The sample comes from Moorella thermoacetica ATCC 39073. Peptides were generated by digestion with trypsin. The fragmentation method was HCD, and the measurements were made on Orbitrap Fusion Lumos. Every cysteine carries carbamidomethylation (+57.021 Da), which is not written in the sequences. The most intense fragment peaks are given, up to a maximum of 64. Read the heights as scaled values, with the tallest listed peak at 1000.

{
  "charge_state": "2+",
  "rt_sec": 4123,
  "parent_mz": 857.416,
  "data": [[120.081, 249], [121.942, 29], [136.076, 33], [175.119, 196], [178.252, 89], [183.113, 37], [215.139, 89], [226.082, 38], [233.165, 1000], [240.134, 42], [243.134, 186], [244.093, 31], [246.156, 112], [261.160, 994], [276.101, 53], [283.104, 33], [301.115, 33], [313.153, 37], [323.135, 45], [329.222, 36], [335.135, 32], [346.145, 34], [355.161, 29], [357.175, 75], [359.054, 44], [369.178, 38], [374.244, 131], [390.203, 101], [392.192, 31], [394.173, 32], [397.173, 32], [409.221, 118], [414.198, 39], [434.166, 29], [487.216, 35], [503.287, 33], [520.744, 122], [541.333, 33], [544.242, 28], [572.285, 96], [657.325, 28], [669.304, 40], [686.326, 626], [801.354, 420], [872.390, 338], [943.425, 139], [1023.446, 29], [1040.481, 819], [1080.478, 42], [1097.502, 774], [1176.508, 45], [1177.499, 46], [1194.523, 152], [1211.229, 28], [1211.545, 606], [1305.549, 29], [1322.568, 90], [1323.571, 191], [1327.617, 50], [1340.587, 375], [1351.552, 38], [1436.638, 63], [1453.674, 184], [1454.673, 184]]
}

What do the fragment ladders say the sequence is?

Neutral precursor mass: 1712.817 Da, from m/z 857.416 at charge 2+.

For the y series, read from the C-terminus and start from water plus a proton (19.018):
y1 175.119: +156.101 = R
y2 246.156: +71.037 = A
y3 409.221: +163.065 = Y
y4 572.285: +163.064 = Y
y5 686.326: +114.041 = N
y6 801.354: +115.028 = D
y7 872.390: +71.036 = A
y8 943.425: +71.035 = A
y9 1040.481: +97.056 = P
y10 1097.502: +57.021 = G
y11 1211.545: +114.043 = N
y12 1340.587: +129.042 = E
y13 1453.674: +113.087 = L/I
From: last y ion; to: whole peptide (MH+); difference: 260.15 = a gap that could be F + L/I

From a start of one proton (1.007), the b ions read from the N-terminal end:
b2 261.160: +260.153 = a gap that could be F + L/I
b3 374.244: +113.084 = L/I
b4 503.287: +129.043 = E

Result: {260.153}LENGPAADNYYAR, incomplete where a mass is shown. Leu and Ile weigh the same, so both are written L.

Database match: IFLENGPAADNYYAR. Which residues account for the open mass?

260.153 = IF (calculated 260.152)
Its calculated mass is 1712.816 Da, and the precursor gives 1712.817.

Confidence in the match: 99%
Labelled peaks: 120.081 = F immonium; 136.076 = Y immonium; 175.119 = y1; 215.139 = internal LE-CO; 226.082 = internal EN-H2O; 233.165 = a2; 240.134 = internal PAA; 243.134 = internal LE; 244.093 = internal EN; 246.156 = y2; 261.160 = b2; 283.104 = internal ENG-H2O; 301.115 = internal ENG; 355.161 = internal PAAD; 357.175 = internal LEN; 374.244 = b3; 390.203 = internal FLE; 392.192 = y3-NH3; 409.221 = y3; 414.198 = internal LENG; 503.287 = b4; 520.744 = y9²⁺; 572.285 = y4; 657.325 = b6-NH3; 669.304 = y5-NH3; 686.326 = y5; 801.354 = y6; 872.390 = y7; 943.425 = y8; 1023.446 = y9-NH3; 1040.481 = y9; 1080.478 = y10-NH3; 1097.502 = y10; 1194.523 = y11-NH3; 1211.545 = y11; 1322.568 = y12-H2O; 1323.571 = y12-NH3; 1340.587 = y12; 1436.638 = y13-NH3; 1453.674 = y13; 1454.673 = y13+i